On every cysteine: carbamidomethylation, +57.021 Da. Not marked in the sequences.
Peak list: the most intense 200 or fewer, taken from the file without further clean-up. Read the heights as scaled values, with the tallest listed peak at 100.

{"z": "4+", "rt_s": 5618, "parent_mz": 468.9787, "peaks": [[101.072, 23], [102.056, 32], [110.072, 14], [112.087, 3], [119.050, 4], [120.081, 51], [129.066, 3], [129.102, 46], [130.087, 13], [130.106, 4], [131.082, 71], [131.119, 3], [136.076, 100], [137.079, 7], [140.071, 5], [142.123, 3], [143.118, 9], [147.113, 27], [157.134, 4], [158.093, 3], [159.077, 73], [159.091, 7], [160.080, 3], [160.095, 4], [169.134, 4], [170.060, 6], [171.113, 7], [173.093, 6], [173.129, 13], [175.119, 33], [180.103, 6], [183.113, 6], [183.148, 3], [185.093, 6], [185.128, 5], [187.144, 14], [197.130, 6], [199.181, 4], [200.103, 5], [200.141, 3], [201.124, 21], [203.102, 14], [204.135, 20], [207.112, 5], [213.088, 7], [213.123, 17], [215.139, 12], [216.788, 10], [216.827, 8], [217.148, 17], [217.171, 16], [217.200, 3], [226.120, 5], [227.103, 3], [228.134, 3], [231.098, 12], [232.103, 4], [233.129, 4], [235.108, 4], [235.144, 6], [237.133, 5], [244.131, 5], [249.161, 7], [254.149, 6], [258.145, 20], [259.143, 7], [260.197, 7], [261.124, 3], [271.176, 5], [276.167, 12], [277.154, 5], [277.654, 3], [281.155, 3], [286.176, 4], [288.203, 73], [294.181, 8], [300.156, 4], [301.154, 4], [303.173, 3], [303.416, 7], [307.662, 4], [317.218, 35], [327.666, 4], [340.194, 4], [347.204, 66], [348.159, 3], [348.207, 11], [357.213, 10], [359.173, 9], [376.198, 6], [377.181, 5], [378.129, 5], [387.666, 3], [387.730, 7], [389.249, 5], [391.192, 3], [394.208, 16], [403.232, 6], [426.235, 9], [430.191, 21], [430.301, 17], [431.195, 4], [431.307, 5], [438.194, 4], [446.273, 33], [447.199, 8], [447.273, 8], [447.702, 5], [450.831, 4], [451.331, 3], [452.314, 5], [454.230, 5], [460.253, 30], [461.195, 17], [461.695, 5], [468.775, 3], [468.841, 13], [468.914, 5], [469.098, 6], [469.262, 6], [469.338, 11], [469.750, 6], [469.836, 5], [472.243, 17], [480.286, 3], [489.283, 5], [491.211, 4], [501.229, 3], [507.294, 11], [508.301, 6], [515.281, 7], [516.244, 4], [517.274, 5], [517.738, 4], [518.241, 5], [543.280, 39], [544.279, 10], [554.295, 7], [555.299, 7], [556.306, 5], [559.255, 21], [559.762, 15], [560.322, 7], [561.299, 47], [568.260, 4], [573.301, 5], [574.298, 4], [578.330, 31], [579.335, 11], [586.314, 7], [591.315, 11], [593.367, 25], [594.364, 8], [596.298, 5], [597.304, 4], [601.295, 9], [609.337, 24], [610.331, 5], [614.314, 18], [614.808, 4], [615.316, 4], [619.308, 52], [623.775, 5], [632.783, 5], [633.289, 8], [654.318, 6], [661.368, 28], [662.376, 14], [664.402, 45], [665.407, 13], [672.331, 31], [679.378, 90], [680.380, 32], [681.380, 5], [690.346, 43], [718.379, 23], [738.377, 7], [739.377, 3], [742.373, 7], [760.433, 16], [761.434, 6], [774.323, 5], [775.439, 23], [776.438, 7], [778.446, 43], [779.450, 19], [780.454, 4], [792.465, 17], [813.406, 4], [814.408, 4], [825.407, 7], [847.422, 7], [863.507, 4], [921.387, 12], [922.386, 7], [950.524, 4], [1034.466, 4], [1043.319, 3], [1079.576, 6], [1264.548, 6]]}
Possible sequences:
#1 PEHDHTGFLTEYVATR (highly likely, 90%)
Mods: none
Calculated mass: 1871.8802 Da
Error: +2.9 ppm
Matched intensity: 21%
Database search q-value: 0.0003
From protein: Mitogen-activated protein kinase 3 (MAPK3, P27361)
Location: 193-208
Cleavage: one end was not made by the enzyme
Identified fragments: 102.056: imm E, 110.072: imm H, 112.087: imm R-NH3, 120.081: imm F, 136.076: imm Y, 137.079: imm Y+i, 158.093: y1-NH3, 175.119: y1, 227.103: b2, 259.143: y2-NH3, 276.167: y2, 347.204: y3, 348.207: y3+i, 387.666: b7^2, 446.273: y4, 447.273: y4+i, 461.195: b8^2, 461.695: b8^2+i, 517.738: b9^2, 518.241: b9^2+i, 559.255: b10-H2O^2, 559.762: b10-H2O^2+i, 568.260: b10^2, 609.337: y5, 623.775: b11-H2O^2, 632.783: b11^2, 738.377: y6, 739.377: y6+i, 774.323: b7, 921.387: b8, 922.386: b8+i, 1034.466: b9, 1264.548: b11

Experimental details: The sample was taken from Homo sapiens. Sample details: material: brain tissue; clinical group: idiopathic Parkinson's disease. The enzyme used for digestion was trypsin. Setup: Q Exactive HF, HCD.